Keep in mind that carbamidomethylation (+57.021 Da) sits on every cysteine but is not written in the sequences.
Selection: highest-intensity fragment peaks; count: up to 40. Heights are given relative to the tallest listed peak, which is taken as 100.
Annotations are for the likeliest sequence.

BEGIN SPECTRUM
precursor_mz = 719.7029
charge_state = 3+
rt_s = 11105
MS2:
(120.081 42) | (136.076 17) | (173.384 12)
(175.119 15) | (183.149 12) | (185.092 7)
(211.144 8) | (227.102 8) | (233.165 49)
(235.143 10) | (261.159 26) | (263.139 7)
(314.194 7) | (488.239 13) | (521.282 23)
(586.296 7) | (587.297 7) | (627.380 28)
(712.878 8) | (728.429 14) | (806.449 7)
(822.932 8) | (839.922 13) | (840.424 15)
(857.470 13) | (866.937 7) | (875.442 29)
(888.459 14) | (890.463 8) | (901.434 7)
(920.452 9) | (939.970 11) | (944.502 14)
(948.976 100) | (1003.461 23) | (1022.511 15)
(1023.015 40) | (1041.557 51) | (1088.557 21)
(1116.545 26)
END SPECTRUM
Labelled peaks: none
Possible sequences: unknown

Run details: The proteins were cleaved with trypsin. Precursors were fragmented using HCD; instrument: Orbitrap Fusion.